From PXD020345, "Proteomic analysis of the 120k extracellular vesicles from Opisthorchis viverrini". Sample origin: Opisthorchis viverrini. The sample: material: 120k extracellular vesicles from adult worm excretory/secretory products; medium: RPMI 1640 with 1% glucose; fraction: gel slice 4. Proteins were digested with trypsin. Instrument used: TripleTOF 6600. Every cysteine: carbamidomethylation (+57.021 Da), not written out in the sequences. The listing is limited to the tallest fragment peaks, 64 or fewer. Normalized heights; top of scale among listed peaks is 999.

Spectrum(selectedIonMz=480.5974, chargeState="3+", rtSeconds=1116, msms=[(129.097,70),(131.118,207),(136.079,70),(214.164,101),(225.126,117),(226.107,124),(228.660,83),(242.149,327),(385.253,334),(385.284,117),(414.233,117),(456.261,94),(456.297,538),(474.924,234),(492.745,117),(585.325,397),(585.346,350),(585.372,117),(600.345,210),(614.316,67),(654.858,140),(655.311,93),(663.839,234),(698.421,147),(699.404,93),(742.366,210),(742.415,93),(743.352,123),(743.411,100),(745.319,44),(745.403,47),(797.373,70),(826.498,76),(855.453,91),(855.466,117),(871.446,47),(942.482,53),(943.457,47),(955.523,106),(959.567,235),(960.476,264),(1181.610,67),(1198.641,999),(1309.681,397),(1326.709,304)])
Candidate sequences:
1. LQDKEQLEAPIR | 99%
PTMs: none
Molecular formula: C62H106N18O21
Calculated monoisotopic mass: 1438.7780 Da
Mass error: -5.3 ppm
Matched intensity: 57%
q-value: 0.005
Measured neutral mass: 1438.770 Da
Ion assignments:
| m/z | ion |
|---|---|
| 225.126 | b2-NH3 |
| 242.149 | b2 |
| 385.253 | y3 |
| 456.297 | y4 |
| 474.924 | parent-NH3^3 |
| 492.745 | b8^2 |
| 585.325 | y5 |
| 614.316 | b5 |
| 654.858 | y11-H2O^2 |
| 698.421 | y6 |
| 742.366 | b6 |
| 855.453 | b7 |
| 955.523 | y8 |
| 1181.610 | y10-NH3 |
| 1198.641 | y10 |
| 1309.681 | y11-NH3 |
| 1326.709 | y11 |